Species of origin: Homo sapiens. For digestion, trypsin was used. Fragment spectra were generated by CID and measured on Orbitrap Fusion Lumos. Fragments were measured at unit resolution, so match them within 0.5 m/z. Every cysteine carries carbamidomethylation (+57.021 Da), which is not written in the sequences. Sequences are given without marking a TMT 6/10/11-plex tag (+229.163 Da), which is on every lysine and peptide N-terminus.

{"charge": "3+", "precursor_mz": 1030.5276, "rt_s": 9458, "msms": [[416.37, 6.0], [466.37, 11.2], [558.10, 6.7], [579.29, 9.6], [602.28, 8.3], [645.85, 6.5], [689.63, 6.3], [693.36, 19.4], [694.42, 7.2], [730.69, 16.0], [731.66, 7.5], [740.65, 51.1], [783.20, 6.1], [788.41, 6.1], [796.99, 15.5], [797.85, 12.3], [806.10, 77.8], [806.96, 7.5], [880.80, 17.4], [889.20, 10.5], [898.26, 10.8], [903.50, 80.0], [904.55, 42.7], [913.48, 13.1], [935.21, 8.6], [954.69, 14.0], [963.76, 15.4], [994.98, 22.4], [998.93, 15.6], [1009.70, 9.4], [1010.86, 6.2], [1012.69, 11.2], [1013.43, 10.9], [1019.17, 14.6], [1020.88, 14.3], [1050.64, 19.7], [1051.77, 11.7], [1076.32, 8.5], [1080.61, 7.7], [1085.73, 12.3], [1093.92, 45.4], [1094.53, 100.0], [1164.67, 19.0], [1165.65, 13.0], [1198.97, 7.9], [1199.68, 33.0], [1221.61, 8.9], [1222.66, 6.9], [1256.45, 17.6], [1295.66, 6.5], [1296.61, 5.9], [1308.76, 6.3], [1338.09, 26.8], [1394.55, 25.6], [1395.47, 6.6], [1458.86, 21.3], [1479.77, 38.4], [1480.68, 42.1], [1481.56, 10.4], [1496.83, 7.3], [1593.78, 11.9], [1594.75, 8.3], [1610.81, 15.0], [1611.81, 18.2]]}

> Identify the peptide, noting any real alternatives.
HVPLGGSVSSASSTNPSMNFPINYLQR
Chance of being right: 99%
Could also be: none close

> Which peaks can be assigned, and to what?
416.37 [y3] | 466.37 [b2] | 579.29 [y4] | 693.36 [y5] | 694.42 [y5 iso1] | 740.65 [y12++] | 796.99 [b15-H2O++] | 806.10 [b15++] | 889.20 [b17-H2O++] | 898.26 [b17++] | 903.50 [y7] | 904.55 [y7 iso1] | 935.21 [y16++] | 954.69 [b18-H2O++] | 963.76 [b18++] | 1020.88 [b19++] | 1050.64 [y8] | 1051.77 [y8 iso1] | 1094.53 [b20++] | 1164.67 [y9] | 1165.65 [y9 iso1] | 1221.61 [b11] | 1222.66 [b11 iso1] | 1256.45 [b23++] | 1295.66 [y10] | 1296.61 [y10 iso1] | 1308.76 [b12] | 1338.09 [b24++] | 1394.55 [b25++] | 1479.77 [y12] | 1480.68 [y12 iso1] | 1496.83 [b14] | 1593.78 [y13] | 1594.75 [y13 iso1] | 1610.81 [b15] | 1611.81 [b15 iso1]

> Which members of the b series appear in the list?
b2, b11, b12, b14, b15, b17, b18, b19, b20, b23, b24 and b25.